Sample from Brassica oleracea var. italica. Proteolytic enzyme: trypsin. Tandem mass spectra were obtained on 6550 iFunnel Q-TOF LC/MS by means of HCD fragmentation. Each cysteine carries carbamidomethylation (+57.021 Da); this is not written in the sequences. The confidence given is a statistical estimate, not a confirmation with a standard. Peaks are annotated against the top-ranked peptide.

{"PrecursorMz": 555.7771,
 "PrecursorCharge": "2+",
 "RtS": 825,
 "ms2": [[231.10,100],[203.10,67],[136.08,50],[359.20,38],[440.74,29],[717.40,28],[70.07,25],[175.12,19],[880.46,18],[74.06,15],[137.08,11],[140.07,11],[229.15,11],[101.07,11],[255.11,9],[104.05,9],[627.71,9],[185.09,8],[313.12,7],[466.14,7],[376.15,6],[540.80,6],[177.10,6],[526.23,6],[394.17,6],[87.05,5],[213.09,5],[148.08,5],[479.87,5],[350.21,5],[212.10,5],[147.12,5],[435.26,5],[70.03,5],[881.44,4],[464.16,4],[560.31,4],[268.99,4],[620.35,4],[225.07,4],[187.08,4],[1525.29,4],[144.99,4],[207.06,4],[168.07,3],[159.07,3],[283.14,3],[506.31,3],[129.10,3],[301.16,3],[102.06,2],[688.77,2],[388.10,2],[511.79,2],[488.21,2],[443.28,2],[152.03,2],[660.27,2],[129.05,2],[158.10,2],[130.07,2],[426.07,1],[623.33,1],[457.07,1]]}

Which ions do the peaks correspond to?
175.12 = y1 +R, 435.26 = y3 +FI, 506.31 = y4 +A, 620.35 = y5 +N, 717.40 = y6 +P, 359.20 = y6++, 880.46 = y7 +Y, 440.74 = y7++, 231.10 = b2 +TE, 394.17 = b3 +Y, 213.09 = b2-H2O, 376.15 = b3-H2O, 74.06 = a1, 203.10 = a2, 70.07 = imm P, 87.05 = imm N, 136.08 = imm Y

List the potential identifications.
TEYPNAFIR (99%)